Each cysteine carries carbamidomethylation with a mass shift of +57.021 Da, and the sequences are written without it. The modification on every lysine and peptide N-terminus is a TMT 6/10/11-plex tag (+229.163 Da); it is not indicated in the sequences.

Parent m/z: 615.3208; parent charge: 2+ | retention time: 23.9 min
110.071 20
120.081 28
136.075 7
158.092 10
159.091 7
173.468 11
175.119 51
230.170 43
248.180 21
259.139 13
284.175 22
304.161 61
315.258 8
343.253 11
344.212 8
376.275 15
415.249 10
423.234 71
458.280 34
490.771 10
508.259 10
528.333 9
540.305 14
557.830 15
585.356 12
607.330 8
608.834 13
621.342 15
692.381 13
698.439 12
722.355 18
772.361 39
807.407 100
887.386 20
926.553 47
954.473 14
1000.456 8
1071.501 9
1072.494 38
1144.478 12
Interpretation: LDYADFTR (confidence 0.99)
Chemical formula: C53[13C]4H85N12[15N]O17 | Precursor error: -1.7 ppm | Matched intensity: 54% | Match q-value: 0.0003 | Taxon: Chaetomium thermophilum | Precursor neutral mass: 1228.627 Da
Fragment ions: 120.081 immonium F | 136.075 immonium Y | 158.092 y1-NH3 | 175.119 y1 | 230.170 tag ion | 259.139 y2-NH3 | 315.258 a1 | 343.253 b1 | 423.234 y3 | 458.280 b2 | 621.342 b3 | 692.381 b4 | 772.361 y6 | 807.407 b5 | 887.386 y7 | 954.473 b6

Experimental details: Derived from Thermochaetoides thermophila. Experimental condition: strain: CGMCC 3.17990; material: mycelium; medium: CCM medium; time: 3 days growth; temperature: 30, 50 and 55 °C mixed in one TMT set; fraction: 18. Proteins were digested with trypsin. The peptide ions were fragmented by HCD; the mass spectrometer was Q Exactive Plus.